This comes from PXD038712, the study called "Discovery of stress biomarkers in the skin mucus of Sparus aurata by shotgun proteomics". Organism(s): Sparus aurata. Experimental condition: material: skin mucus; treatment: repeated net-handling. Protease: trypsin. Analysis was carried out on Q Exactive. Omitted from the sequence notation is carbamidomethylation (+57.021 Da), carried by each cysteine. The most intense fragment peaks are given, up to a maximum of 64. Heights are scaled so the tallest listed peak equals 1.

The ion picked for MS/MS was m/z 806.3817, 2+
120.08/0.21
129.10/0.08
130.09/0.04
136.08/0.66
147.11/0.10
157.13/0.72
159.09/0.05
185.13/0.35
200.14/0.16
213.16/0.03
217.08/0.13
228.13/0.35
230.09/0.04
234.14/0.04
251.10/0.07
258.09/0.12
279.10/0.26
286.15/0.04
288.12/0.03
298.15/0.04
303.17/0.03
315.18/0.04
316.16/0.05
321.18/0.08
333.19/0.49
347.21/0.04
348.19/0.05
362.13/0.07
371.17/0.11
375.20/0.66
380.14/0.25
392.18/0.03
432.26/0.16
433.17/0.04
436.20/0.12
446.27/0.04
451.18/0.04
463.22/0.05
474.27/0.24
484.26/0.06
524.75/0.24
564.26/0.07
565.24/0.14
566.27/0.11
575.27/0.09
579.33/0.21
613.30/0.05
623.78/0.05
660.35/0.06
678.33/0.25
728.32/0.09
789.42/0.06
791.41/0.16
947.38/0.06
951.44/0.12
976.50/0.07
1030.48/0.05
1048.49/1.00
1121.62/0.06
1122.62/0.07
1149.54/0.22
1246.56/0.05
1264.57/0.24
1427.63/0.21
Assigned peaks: 147.11 is y1, 234.14 is y2, 321.18 is y3, 436.20 is y4, 565.24 is y5, 678.33 is y6, 791.41 is y7, 951.44 is y8, 1048.49 is y9, 524.75 is y9++, 1149.54 is y10, 575.27 is y10++, 1264.57 is y11, 1427.63 is y12, 185.13 is b2, 348.19 is b3, 463.22 is b4, 564.26 is b5, 129.10 is y1-H2O, 130.09 is y1-NH3, 303.17 is y3-H2O, 1030.48 is y9-H2O, 566.27 is y10-H2O++, 1246.56 is y11-H2O, 623.78 is y11-H2O++, 157.13 is a2, 217.08 is DT internal, 230.09 is PC-CO internal, 251.10 is YD-CO internal, 258.09 is PC internal, 279.10 is YD internal, 362.13 is YDT-H2O internal, 371.17 is PCI internal, 380.14 is YDT internal, 392.18 is IYD internal, 484.26 is PCIL internal, 613.30 is PCILE internal, 728.32 is PCILED internal, 136.08 is imm. Y
Putative peptide: AIYDTPCILEDSSK
How sure: 99%
Other contenders: none
Modifications: only the fixed ones
Theoretical neutral mass: 1610.7498 Da
Error: -0.6 ppm
Intensity explained: 67%
Backbone bonds with an ion: 12 of 13
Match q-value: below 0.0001
Protein: Proteasome 26S subunit, non-ATPase 12 (PSMD12, A0A671ULZ7)
Residues: 270-283
Species: Sparus aurata
Observed mass: 1610.749 Da